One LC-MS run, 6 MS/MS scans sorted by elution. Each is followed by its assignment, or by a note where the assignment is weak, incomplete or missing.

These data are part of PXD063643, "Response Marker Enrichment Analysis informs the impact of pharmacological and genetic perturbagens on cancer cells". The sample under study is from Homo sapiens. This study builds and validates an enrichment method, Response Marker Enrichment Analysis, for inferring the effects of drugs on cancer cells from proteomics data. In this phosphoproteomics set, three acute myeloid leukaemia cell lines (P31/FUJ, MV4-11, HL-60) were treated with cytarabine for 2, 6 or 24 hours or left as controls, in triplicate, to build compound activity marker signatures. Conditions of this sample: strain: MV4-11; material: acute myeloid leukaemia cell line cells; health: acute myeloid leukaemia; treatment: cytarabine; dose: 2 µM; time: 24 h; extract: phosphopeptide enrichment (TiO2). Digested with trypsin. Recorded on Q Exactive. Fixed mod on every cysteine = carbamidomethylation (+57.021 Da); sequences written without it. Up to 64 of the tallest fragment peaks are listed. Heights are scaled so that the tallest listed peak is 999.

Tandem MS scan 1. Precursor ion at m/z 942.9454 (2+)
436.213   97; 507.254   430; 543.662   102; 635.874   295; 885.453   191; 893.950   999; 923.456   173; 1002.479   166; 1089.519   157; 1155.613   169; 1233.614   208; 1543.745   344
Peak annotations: y9 1002.48; y10 1089.52; b5 436.21; b6 507.25; b17-H3PO4 1543.75; prec-H3PO4++ 893.95
Likeliest peptide: (pyro)-QGLGPASTTSPSPGPRS(ph)PK (75%); alternatively (pyro)-QGLGPASTTSPS(ph)PGPRSPK (10%)
The doubt is over which residue is modified.
Species: Homo sapiens
Measured neutral mass: 1883.876 Da

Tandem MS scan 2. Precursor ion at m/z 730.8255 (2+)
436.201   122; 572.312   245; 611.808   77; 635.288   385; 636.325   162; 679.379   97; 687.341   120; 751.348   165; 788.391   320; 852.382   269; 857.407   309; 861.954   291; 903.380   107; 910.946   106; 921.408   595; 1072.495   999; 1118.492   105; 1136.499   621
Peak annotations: y3 436.20; y5 636.33; y6 751.35; y7 852.38; y5-CH4SO 572.31; y6-CH4SO 687.34; y7-CH4SO 788.39; y8-H3PO4 921.41; y10-H3PO4 1136.50
Likeliest peptide: ILSQS(ph)TDSLNM(ox)R (90%); alternatively ILSQST(ph)DSLNM(ox)R (5%)
The doubt is over which residue is modified.
Error: -0.9 ppm
Intensity explained: 51%
Species: Homo sapiens
Measured neutral mass: 1459.636 Da

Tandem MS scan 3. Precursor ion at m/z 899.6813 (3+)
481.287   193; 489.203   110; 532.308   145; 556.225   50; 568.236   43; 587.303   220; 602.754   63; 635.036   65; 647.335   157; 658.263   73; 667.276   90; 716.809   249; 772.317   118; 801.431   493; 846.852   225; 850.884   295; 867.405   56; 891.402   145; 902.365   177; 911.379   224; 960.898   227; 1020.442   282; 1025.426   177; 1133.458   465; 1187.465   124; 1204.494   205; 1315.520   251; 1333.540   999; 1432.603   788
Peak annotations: y4 532.31; y5 647.34; y7 891.40; y8 1020.44; y9++ 568.24; y10-H3PO4 1204.49; y10-H3PO4++ 602.75; y11-H3PO4 1333.54; y11-H3PO4++ 667.28; y12-H3PO4 1432.60; y12-H3PO4++ 716.81; y14-H3PO4++ 846.85; y15-H3PO4++ 911.38; y16-H3PO4++ 960.90; y17-H3PO4++ 1025.43; y19-H3PO4++ 1133.46; int EVEM 489.20
Likeliest peptide: FGESEEVEMEVES(ph)DEEDDKQEK (99%)
Error: +0.5 ppm
Intensity explained: 68%
Species: Homo sapiens
Measured neutral mass: 2696.022 Da

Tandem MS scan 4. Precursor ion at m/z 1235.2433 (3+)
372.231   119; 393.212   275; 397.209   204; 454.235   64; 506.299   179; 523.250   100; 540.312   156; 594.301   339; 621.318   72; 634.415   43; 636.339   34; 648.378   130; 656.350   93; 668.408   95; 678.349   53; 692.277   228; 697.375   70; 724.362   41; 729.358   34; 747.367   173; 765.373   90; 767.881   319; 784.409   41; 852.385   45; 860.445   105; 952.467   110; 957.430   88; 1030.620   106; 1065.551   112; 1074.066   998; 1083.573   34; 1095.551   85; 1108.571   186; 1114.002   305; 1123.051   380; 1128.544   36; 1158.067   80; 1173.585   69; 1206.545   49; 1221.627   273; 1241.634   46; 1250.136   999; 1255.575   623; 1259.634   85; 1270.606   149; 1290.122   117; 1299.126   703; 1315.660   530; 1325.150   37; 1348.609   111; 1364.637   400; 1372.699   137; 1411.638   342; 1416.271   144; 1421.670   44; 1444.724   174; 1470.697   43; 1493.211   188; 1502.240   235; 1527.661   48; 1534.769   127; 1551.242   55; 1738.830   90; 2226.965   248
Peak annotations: y3 372.23; y5 540.31; y6 668.41; y9 1030.62; y12++ 697.38; y20++ 1123.05; y21++ 1206.55; b4 393.21; b5 506.30; b6 621.32; b7 678.35; b8 765.37; y12-H3PO4++ 648.38; y13-NH3++ 724.36; y20-H3PO4++ 1074.07; y23-H3PO4++ 1270.61; y24-H3PO4++ 1299.13; y25-H3PO4++ 1364.64; y28-H3PO4++ 1493.21; b8-H2O 747.37; b9-H2O 860.45; int PALD 397.21; int PPAQE 523.25
Likeliest peptide: (pyro)-QLPALDGSLMGPES(ph)PPAQEEEAPVS(ph)PHKKPAPQK (90%)
Error: +1.0 ppm
Intensity explained: 41%
Species: Homo sapiens
Measured neutral mass: 3702.708 Da

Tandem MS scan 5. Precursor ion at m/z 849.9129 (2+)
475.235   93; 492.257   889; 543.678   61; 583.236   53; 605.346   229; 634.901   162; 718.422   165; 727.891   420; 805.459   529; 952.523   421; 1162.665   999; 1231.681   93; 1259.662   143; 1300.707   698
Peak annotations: y4 492.26; y5 605.35; y6 718.42; y7 805.46; y8 952.52; y10 1162.67; y4-NH3 475.24; y11-H3PO4 1231.68
Likeliest peptide: AGPGSS(ph)PLFSLLPGYR (85%); alternatively AGPGS(ph)SPLFSLLPGYR (5%)
The doubt is over which residue is modified.
Error: -3.9 ppm
Intensity explained: 69%
Species: Homo sapiens
Measured neutral mass: 1697.811 Da

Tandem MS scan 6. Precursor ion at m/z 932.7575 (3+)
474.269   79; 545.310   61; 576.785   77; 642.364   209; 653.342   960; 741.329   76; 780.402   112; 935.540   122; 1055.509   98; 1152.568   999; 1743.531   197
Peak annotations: y5 653.34; y9 1055.51; y10 1152.57; y10++ 576.79
Likeliest peptide: DEPPPLS(ph)PAPLT(ph)PATPSSLDPFFSR (30%); alternatively DEPPPLS(ph)PAPLTPAT(ph)PSSLDPFFSR (20%); alternatively DEPPPLSPAPLT(ph)PAT(ph)PSSLDPFFSR (10%)
The doubt is over which residue is modified.
Measured neutral mass: 2795.251 Da